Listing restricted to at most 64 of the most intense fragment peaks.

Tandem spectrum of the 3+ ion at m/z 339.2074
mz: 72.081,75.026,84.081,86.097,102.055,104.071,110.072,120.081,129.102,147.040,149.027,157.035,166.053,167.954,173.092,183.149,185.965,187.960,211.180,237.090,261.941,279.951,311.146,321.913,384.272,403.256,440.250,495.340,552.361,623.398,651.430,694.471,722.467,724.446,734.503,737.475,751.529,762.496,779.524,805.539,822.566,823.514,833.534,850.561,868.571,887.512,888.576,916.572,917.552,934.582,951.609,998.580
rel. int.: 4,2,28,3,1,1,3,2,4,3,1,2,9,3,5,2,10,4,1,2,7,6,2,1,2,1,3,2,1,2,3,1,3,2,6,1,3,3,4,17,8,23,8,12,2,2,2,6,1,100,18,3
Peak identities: 166.053 = y1 +M(+15.99) | 237.090 = y2 +A | 887.512 = y8 | 384.272 = b3 +KVR | 779.524 = b7 | 850.561 = b8 +A | 102.055 = y1-CH4SO | 173.092 = y2-CH4SO | 440.250 = y5-CH4SO | 724.446 = y7-CH4SO | 823.514 = y8-CH4SO | 495.340 = b4-NH3 | 762.496 = b7-NH3 | 833.534 = b8-NH3 | 751.529 = a7 | 822.566 = a8 | 72.081 = immonium V | 84.081 = immonium K-NH3 | 86.097 = immonium L/I
ID: KVRKPGIAM(+15.99) - near certain, 99%
Elemental formula: C44H82N14O11S
Calculated monoisotopic mass: 1014.6008 Da
Precursor error: -0.4 ppm
Backbone bonds with an ion: 4 of 8
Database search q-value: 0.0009
Source protein: Regulator of microtubule dynamics protein 2 (RMDN2, Q96LZ7)
Residues: 29-37
Observed mass: 1014.600 Da
Order not fixed by the main ion series: V2-R3, K4-I7

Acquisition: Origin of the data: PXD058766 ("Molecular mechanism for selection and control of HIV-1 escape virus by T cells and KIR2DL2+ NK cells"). The study's record names Homo sapiens and Human immunodeficiency virus 1. The sample: strain: CD4.221-C*12:02; material: B lymphoblastoid cells; treatment: HIV-1 NL4-3 PolV472A infection; genotype: virus Pol V472A mutant; time: 3 days post infection; extract: HLA class I peptides (W6/32 immunoprecipitation); fraction: even fraction pool. Sample preparation did not include digestion with a protease. The experiment used Q Exactive HF as its mass spectrometer.